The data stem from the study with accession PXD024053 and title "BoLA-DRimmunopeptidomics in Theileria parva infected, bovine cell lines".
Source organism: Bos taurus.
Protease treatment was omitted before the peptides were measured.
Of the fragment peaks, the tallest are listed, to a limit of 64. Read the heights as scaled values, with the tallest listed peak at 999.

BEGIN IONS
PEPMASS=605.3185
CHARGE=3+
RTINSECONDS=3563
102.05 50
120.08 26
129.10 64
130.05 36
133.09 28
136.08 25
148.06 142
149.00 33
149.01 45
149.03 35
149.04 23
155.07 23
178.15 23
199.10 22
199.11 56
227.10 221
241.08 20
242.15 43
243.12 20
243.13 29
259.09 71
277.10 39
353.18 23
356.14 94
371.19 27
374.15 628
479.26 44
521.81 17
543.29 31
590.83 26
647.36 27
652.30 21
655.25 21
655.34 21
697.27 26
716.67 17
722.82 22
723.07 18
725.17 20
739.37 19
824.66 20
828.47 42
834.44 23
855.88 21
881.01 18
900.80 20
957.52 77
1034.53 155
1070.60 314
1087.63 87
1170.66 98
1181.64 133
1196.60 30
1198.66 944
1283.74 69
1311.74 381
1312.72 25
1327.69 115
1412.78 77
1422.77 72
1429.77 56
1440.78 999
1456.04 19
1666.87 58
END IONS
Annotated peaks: y1 = 148.06, y2 = 277.10, y3 = 374.15, b7 = 828.47, b8 = 957.52, b8++ = 479.26, b9 = 1070.60, b10 = 1198.66, b11 = 1311.74, b12 = 1440.78, b14 = 1666.87, y1-H2O = 130.05, y2-H2O = 259.09, y3-H2O = 356.14, b10-NH3 = 1181.64, b10-H2O++ = 590.83, b12-H2O = 1422.77, a10 = 1170.66, a11 = 1283.74, a12 = 1412.78, int. EP-CO = 199.11, int. EP = 227.10, int. LQ = 242.15, int. LE = 243.13, int. ELQ-H2O = 353.18, int. ELQ = 371.19, Imm-E = 102.05
Likeliest peptide: KMDRALLELQLEPEE
Posterior probability: 0.99
Chemical formula: C78H132N20O27S
Mass error: +2.5 ppm
Matched intensity: 79%
Bonds covered: 8 of 14
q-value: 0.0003
Taxon: Bos taurus
Residues the ladder does not order: K1-L7